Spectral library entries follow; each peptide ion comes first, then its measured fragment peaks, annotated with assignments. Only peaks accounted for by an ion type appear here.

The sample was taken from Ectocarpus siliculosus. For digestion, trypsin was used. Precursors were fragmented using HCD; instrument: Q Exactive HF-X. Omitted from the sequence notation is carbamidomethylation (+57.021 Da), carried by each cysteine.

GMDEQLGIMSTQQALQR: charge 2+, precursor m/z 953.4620
143.118[3] <internal-LG-CO>
161.074[4] <a2>
171.112[3] <internal-LG>
175.119[19] <y1>
189.069[8] <b2>
217.082[3] <internal-DE-CO>
240.098[5] <internal-EQ-H2O>
242.149[7] <internal-QL>
245.077[21] <internal-DE>
247.075[3] <internal-MD>
258.108[7] <internal-EQ>
299.171[3] <internal-QLG>
303.177[12] <y2>
304.096[18] <b3>
353.181[4] <internal-EQL-H2O>
355.122[5] <internal-DEQ-H2O>
371.194[4] <internal-EQL>
373.135[14] <internal-DEQ>
405.142[5] <a4>
415.129[4] <b4-H2O>
416.262[11] <y3>
433.139[11] <b4>
487.300[13] <y4>
544.173[4] <b5-NH3>
561.197[10] <b5>
615.359[10] <y5>
646.286[3] <a6>
657.253[4] <b6-NH3>
674.281[10] <b6>
713.285[4] <b7-H2O>
714.272[4] <b7-NH3>
728.883[3] <y13-NH3 2+>
731.301[8] <b7>
743.419[11] <y6>
826.370[4] <b8-H2O>
931.496[51] <y8>
1045.510[5] <y9-NH3>
1062.535[87] <y9>
1175.617[20] <y10>
1215.613[5] <y11-NH3>
1232.642[100] <y11>
1345.726[32] <y12>
1473.791[6] <y13>
Confidence in the match: very high, 99%